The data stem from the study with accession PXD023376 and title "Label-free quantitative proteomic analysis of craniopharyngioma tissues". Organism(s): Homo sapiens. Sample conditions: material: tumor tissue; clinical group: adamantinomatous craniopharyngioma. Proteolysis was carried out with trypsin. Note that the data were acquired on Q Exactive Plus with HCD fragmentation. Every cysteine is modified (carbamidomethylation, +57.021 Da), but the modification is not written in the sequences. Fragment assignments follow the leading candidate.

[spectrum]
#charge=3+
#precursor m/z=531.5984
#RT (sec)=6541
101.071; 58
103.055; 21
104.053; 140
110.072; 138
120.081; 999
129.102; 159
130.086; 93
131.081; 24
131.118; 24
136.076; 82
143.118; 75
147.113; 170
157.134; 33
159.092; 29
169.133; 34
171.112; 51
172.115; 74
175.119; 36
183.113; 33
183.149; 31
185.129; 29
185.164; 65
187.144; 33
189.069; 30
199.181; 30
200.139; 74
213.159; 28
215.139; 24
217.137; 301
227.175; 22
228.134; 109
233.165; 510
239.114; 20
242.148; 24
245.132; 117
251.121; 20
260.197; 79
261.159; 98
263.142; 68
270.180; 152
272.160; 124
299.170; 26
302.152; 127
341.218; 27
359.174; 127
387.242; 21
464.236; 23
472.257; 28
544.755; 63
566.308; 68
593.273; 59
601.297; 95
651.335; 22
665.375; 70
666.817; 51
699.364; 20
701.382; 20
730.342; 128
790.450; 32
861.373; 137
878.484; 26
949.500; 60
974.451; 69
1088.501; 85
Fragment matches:
- 147.113: y1
- 464.236: y4
- 593.273: y5
- 730.342: y6
- 861.373: y7
- 974.451: y8
- 1088.501: y9
- 544.755: y9(2+)
- 601.297: y10(2+)
- 666.817: y11(2+)
- 261.159: b2
- 129.102: y1-H2O
- 130.086: y1-NH3
- 233.165: a2
- 200.139: int(LN-CO)
- 217.137: int(IM-CO)
- 228.134: int(LN)
- 245.132: int(IM)
- 341.218: int(LNL)
- 359.174: int(MLN)
- 472.257: int(IMLN)
- 104.053: imm. M
- 110.072: imm. H
- 120.081: imm. F
Match: FIMLNLMHETTDK 0.99
Source protein: Anterior gradient protein 3 (AGR3, Q8TD06)
Species: Homo sapiens
Observed mass: 1591.773 Da